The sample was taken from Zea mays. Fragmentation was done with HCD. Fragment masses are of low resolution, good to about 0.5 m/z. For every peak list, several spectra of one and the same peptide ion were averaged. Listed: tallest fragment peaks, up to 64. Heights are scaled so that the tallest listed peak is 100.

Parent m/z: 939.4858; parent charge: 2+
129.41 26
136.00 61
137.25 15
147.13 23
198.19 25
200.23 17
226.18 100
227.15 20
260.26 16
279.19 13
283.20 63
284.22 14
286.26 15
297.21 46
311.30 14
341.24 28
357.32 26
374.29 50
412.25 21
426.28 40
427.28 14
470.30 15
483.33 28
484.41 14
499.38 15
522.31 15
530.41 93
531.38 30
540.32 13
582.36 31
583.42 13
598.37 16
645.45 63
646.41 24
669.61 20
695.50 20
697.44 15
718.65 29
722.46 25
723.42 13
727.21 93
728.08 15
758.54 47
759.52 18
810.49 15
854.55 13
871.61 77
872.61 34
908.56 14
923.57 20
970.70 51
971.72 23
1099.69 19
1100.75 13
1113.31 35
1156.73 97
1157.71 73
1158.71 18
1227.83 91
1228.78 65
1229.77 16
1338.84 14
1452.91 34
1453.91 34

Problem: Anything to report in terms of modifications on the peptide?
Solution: No modification to report.

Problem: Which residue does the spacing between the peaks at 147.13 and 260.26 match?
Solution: The match is leucine or isoleucine (L/I): gap 113.13, residue mass 113.08.

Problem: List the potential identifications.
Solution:
  FYDPQAGEVLIDGVNIK (near certain)

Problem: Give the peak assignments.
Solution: y1 (147.13), y2 (260.26), y3 (374.29), y5 (530.41), y6 (645.45), y7 (758.54), y8 (871.61), y9 (970.70), y10 (1099.69), y11 (1156.73), y12 (1227.83), y14 (1452.91), y14^2 (727.21), b2 (311.30), b3 (426.28), b6 (722.46), b8 (908.56), y3-NH3 (357.32), y8-NH3 (854.55), y13-NH3 (1338.84), y13-H2O^2 (669.61), a2 (283.20), immonium Y (136.00), b3 13C (427.28), y5 13C (531.38), y6 13C (646.41), b6 13C (723.42), y7 13C (759.52), y8 13C (872.61), y9 13C (971.72), y10 13C (1100.75), y11 13C (1157.71), y12 13C (1228.78), y14 13C (1453.91)

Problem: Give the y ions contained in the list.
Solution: y1, y2, y3, y5, y6, y7, y8, y9, y10, y11, y12 and y14.

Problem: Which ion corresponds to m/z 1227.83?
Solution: The signal at m/z 1227.83 is annotated y12: the last 12 residues (AGEVLIDGVNIK), charge 1+.